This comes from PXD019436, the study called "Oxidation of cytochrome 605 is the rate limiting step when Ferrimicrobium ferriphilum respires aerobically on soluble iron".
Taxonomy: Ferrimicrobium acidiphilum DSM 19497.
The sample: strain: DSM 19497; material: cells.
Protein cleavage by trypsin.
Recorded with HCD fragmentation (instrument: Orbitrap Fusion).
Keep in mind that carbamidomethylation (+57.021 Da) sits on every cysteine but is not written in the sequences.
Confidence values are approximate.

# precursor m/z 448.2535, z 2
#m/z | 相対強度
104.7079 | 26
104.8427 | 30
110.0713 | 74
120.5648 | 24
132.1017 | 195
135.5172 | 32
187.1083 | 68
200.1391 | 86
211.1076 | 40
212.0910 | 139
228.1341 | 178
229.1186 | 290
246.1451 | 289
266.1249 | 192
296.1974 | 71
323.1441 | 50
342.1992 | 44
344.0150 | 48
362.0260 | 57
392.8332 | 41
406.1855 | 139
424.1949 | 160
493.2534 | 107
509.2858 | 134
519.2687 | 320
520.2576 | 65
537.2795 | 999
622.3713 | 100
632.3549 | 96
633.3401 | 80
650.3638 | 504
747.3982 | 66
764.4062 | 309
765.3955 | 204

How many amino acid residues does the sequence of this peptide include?
8 residues.

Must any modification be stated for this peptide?
No, nothing to report.

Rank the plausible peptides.
HQGTIINL, probability 0.99

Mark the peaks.
immonium H (110.0713); y1 (132.1017); y2-H2O (228.1341); y2-NH3 (229.1186); y2 (246.1451); b2 (266.1249); b3 (323.1441); y3-NH3 (342.1992); b4-H2O (406.1855); b4 (424.1949); a5 (509.2858); b5-H2O (519.2687); b5-NH3 (520.2576); b5 (537.2795); a6 (622.3713); b6-H2O (632.3549); b6-NH3 (633.3401); b6 (650.3638); b7 (764.4062)

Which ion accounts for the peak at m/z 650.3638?
m/z 650.3638 is identified as b6, representing the first 6 residues (HQGTII), charge 1+.

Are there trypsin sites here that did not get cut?
There are none.

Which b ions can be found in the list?
b2, b3, b4, b5, b6 and b7.